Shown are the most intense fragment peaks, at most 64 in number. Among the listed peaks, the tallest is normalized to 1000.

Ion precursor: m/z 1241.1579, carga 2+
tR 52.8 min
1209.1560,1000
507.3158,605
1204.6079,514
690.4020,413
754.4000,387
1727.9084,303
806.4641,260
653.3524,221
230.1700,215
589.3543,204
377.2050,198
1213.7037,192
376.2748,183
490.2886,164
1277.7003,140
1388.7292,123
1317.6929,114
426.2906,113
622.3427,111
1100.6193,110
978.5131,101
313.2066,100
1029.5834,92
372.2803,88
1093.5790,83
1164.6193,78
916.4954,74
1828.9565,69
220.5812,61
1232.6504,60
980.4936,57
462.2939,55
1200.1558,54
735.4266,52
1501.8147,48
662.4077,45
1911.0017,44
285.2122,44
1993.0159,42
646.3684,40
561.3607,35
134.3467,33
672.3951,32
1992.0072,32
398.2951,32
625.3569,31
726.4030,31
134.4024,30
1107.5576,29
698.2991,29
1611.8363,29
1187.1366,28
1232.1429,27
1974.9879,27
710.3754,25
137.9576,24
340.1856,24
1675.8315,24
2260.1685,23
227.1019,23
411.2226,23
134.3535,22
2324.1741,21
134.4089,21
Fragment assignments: y1 (376.2748), y2 (507.3158), y3 (622.3427), y4 (735.4266), y5 (806.4641), y7 (978.5131), y8 (1107.5576), y9 (1204.6079), y10 (1317.6929), y11 (1388.7292), y12 (1501.8147), y14 (1727.9084), y15 (1828.9565), y16 (1992.0072), b1 (377.2050), b2 (490.2886), b3 (653.3524), b4 (754.4000), b6 (980.4936), b7 (1093.5790), b8 (1164.6193), b9 (1277.7003), b13 (1675.8315), b16 (1974.9879), b2-CH4SO (426.2906), b3-CH4SO (589.3543), b4-CH4SO (690.4020), b6-CH4SO (916.4954), b7-CH4SO (1029.5834), b8-CH4SO (1100.6193), b9-CH4SO (1213.7037), b13-CH4SO (1611.8363), b16-CH4SO (1911.0017), a2 (462.2939), a3 (625.3569), a4 (726.4030), prec-CH4SO²⁺ (1209.1560), prec-H2O²⁺ (1232.1429), prec-NH3²⁺ (1232.6504), internal PE (227.1019), internal PEI (340.1856), internal PEIA (411.2226), whole tag (230.1700), y16 isotope (1993.0159)
Assignment: (tmt)-M(ox)IYTPEIALPEGDALDMK(tmt)
Estimated probability: 0.99
Not ruled out: -
Mods: a TMT 6/10/11-plex tag on the N-terminus, oxidation on M1 and a TMT 6/10/11-plex tag on K18; Monoisotopic mass: 2480.2948 Da; Share of listed intensity explained: 90%; Backbone bonds with an ion: 15 of 17; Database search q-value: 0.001; Protein: DUF4198 domain-containing protein (DQK91_18590, A0A6P1ZCS2); Precursor neutral mass: 2480.301 Da; Cleavage: one end was not made by the enzyme; Residues whose order the peaks leave open: P5-E6, G12-D13

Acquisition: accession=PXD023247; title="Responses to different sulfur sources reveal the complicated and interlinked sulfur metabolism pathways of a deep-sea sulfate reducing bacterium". Sample source (organism): Oceanidesulfovibrio marinus. Sample details: run type: fraction series; strain: CS1; material: cells. Proteins were cut into peptides with trypsin. MS2 spectra: HCD, acquired on Q Exactive Plus.